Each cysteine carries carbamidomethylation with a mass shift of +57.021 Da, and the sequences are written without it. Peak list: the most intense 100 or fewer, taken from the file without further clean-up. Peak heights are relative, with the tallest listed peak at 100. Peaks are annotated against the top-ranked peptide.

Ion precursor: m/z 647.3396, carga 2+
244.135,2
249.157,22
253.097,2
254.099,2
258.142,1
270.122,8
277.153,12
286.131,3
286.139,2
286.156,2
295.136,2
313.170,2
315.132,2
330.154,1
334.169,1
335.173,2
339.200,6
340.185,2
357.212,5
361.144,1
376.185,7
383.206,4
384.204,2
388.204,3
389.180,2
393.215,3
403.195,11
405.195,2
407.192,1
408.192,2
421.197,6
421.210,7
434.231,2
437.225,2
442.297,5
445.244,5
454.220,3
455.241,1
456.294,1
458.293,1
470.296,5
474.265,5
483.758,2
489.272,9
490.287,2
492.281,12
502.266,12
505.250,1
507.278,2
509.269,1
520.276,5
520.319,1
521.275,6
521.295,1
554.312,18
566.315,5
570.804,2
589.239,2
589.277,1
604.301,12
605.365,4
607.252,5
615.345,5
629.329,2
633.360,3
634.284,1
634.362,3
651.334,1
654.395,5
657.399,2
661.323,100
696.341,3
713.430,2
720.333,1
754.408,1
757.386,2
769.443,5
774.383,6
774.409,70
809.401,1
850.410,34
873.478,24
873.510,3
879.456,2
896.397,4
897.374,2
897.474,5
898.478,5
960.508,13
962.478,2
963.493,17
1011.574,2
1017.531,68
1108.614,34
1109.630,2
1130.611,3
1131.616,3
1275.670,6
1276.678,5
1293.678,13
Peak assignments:
* 489.272 = y4
* 604.301 = y5
* 661.323 = y6
* 774.409 = y7
* 873.478 = y8
* 960.508 = y9
* 1017.531 = y10
* 509.269 = y10++
* 1130.611 = y11
* 277.153 = b2
* 421.210 = b4
* 520.276 = b5
* 633.360 = b6
* 757.386 = y7-NH3
* 403.195 = b4-H2O
* 502.266 = b5-H2O
* 615.345 = b6-H2O
* 249.157 = a2
* 393.215 = a4
* 492.281 = a5
* 605.365 = a6
* 1293.678 = p
* 258.142 = int(LGS)
* 286.139 = int(IGD)
* 357.212 = int(LGSV)
* 1131.616 = y11 isotope
Proposed peptide: YLGSVIGDLNSR
ID confidence: 0.99
Mods: none
Chemical formula: C56H92N16O19
Calculated mass: 1292.6725 Da
Intensity explained: 58%
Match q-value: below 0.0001
Specificity: one end was not made by the enzyme
Order not shown by the fragments: L9-R12

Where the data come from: Species of origin: Caulobacter vibrioides NA1000. Conditions of this sample: strain: NA1000; medium: PYE. For digestion, trypsin was used. Run on timsTOF Pro.